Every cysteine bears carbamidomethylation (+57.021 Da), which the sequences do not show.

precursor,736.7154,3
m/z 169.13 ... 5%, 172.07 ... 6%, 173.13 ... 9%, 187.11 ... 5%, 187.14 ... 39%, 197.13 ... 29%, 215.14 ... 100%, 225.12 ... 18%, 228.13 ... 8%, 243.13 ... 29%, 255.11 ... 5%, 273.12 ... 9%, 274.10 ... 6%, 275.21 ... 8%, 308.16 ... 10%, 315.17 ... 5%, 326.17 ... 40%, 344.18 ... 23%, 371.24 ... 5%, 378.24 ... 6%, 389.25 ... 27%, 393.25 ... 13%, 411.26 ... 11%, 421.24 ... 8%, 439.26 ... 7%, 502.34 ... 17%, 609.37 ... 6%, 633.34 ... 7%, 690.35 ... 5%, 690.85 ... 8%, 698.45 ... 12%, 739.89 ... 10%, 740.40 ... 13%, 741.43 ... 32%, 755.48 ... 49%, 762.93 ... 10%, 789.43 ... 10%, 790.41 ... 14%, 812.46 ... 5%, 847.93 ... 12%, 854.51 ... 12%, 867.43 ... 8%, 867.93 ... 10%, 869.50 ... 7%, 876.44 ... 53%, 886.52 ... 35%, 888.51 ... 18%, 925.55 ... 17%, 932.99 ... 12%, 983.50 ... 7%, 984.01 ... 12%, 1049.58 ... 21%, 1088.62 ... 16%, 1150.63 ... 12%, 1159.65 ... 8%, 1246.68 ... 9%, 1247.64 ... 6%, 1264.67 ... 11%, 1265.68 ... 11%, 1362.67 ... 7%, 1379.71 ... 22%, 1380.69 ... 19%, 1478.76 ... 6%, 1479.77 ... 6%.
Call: ELTLGN[+0.9840]TVDNTYMGPVINKK (99%)
PTMs: deamidation on N6; Formula: C96H158N24O33S; Calculated mass: 2207.1144 Da; Error: +4.5 ppm; Explained intensity: 72%; Cleavages seen: 16 of 19; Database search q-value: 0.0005; Protein match: 1-pyrroline-5-carboxylate dehydrogenase (rocA, P63939); Position in protein: 346-365
Ions assigned: 169.13 is int PV-CO, 197.13 is int PV, 215.14 is a2+, 225.12 is b2-H2O+, 228.13 is int IN, 243.13 is b2+, 274.10 is int GN[+0.9840]T, 275.21 is y2+, 326.17 is b3-H2O+, 344.18 is b3+, 371.24 is y3-H2O+, 378.24 is y7++, 389.25 is y3+, 439.26 is b4-H2O+, 502.34 is y4+, 690.35 is y12++, 690.85 is y12++ 13C, 698.45 is y6+, 739.89 is y13++, 740.40 is y13++ 13C, 755.48 is y7+, 790.41 is y14++, 847.93 is y15++, 867.43 is y16-H2O++, 867.93 is y16-NH3++, 869.50 is y8-NH3+, 876.44 is y16++, 886.52 is y8+, 932.99 is y17++, 983.50 is y18++, 984.01 is y18++ 13C, 1049.58 is y9+, 1150.63 is y10+, 1246.68 is y11-H2O+, 1247.64 is y11-NH3+, 1264.67 is y11+, 1265.68 is y11+ 13C, 1362.67 is y12-NH3+, 1379.71 is y12+, 1478.76 is y13+, 1479.77 is y13+ 13C

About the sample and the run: Organism: Staphylococcus aureus. Cytoplasmic protein extracts from cells grown 6 h, trypsin digestion, label-free spectral count nanoLC-MS/MS (TripleTOF 5600 or Q Exactive), in triplicate. Sample conditions: material: cytoplasmic proteins; method: label-free nanoLC-MS/MS. The digest was prepared with trypsin.